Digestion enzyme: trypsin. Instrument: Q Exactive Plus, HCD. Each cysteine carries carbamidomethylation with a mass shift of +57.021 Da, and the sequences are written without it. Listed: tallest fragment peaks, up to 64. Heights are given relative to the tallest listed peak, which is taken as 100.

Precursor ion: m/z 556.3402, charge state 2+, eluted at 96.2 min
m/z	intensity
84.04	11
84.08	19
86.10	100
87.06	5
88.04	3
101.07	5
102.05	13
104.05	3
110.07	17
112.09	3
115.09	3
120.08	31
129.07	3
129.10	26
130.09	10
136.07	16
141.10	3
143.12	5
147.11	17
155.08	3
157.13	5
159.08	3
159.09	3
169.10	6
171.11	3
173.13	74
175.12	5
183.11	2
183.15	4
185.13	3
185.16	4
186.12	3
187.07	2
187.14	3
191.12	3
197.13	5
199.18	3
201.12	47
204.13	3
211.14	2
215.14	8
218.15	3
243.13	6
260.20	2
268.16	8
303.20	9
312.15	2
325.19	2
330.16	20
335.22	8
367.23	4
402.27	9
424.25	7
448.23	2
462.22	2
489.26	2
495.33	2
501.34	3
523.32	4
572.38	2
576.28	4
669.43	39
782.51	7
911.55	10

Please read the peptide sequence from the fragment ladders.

The precursor appears at m/z 556.3402 with charge 2+; its neutral mass is 1110.666 Da.

For the y series, read from the C-terminus and start from water plus a proton (19.018):
y1 147.11: +128.09 = K
y? 303.20: +156.09 = possibly R, or G + V
y? 402.27: +99.07 = V
y? 501.34: +99.07 = V
y? 572.38: +71.04 = A
y? 669.43: +97.05 = P
y? 782.51: +113.08 = L/I
y? 911.55: +129.04 = E
What remains between the final y ion and the whole peptide (MH+)? 200.12 = possibly L/I + S, or T + V

b series, reading in from the N-terminus, initial value a proton (1.007):
b2 201.12: +200.11 = possibly L/I + S, or T + V
b3 330.16: +129.04 = E

So far the sequence reads (200.11 Da)ELPAVV(156.09 Da)K, with masses in place of the unread parts. Any L could be I.

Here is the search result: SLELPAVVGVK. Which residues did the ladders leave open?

- SL: calculated 200.116, observed 200.11
- GV: calculated 156.090, observed 156.09
Calculated mass 1110.665 Da; observed 1110.666 Da.

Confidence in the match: 99%
Peak labels: 84.04: imm. E-H2O, 84.08: imm. K-NH3, 86.10: imm. L/I, 102.05: imm. E, 129.10: y1-H2O, 130.09: y1-NH3, 141.10: int. PA-CO, 143.12: int. AV-CO, 147.11: y1, 169.10: int. PA, 171.11: int. AV, 173.13: a2, 183.11: b2-H2O, 183.15: int. LP-CO, 201.12: b2, 211.14: int. LP, 215.14: int. LE-CO, 243.13: int. LE, 268.16: int. PAV, 303.20: y3, 312.15: b3-H2O, 330.16: b3, 335.22: y7^2, 367.23: int. PAVV, 402.27: y4, 424.25: int. PAVVG, 501.34: y5, 523.32: int. PAVVGV, 572.38: y6, 669.43: y7, 782.51: y8, 911.55: y9